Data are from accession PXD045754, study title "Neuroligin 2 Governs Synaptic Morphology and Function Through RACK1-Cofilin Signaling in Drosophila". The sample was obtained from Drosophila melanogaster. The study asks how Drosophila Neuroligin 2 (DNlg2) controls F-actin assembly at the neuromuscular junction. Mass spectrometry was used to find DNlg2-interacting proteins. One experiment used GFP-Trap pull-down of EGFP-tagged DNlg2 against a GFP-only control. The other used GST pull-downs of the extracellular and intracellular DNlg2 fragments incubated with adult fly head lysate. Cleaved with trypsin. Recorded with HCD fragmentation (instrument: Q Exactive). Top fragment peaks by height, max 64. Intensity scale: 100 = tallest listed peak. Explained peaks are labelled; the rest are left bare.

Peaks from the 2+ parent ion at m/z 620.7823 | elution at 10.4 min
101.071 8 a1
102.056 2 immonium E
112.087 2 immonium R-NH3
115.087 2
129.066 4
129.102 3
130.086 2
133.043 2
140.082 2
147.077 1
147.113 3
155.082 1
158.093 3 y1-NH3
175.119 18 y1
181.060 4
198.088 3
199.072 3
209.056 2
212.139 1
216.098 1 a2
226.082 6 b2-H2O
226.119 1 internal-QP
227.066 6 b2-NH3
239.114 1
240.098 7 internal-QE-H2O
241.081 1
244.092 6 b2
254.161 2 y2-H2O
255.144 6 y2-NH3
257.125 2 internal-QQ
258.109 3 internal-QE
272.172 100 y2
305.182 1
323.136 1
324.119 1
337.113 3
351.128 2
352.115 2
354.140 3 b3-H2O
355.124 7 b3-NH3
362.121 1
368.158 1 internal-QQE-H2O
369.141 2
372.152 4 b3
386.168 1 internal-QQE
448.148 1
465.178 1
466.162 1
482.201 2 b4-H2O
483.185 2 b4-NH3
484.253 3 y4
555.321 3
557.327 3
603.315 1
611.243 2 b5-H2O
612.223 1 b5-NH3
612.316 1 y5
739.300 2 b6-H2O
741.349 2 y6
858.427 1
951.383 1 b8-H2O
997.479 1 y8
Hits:
* QDQQEQPDPR (prob. 99%)
Modified residues: none; Molecular formula: C49H77N17O21; Matched intensity: 77%; Bonds covered: 7 of 9; Observed mass: 1239.550 Da; Stretches of unproven order: Q1-D2, P7-D8